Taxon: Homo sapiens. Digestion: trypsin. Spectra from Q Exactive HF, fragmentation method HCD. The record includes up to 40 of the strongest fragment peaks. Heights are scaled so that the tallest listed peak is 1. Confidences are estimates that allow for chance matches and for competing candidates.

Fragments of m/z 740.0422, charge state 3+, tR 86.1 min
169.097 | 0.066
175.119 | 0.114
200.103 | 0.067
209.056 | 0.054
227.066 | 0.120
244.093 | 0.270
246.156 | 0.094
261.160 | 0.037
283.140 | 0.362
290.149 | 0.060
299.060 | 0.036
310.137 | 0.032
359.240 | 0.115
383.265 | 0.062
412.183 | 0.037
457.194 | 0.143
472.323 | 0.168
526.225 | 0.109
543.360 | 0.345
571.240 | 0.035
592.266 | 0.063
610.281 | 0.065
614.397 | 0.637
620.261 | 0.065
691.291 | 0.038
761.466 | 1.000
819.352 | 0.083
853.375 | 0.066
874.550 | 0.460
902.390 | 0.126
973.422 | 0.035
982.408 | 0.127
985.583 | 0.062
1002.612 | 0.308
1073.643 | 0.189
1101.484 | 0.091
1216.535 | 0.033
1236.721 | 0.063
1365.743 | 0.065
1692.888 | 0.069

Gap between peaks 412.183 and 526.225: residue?
They sit 114.042 apart, and that matches asparagine (N) (residue mass 114.043).

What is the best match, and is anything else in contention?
{"DQPANPTEEYAQLFAALIAR": "very high, 99%"}

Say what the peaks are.
y7: 761.466
y6: 614.397
y8: 874.550
PAN internal: 283.140
y5: 543.360
y9: 1002.612
b2: 244.093
y10: 1073.643
y4: 472.323
PTEE internal: 457.194
b9: 982.408
b2-NH3: 227.066
y3: 359.240
y1: 175.119
b5: 526.225
y2: 246.156
y15: 1692.888
AQ internal: 200.103
b8: 853.375
PA internal: 169.097
y12: 1365.743
PANPTE internal: 610.281
y11: 1236.721
y9-NH3: 985.583
FAA internal: 290.149
PTEEYA internal: 691.291
LF internal: 261.160
b4: 412.183

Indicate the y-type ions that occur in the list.
y1, y2, y3, y4, y5, y6, y7, y8, y9, y10, y11, y12 and y15.

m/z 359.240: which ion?
For m/z 359.240, the assignment is y3: the last 3 residues (IAR), charge 1+.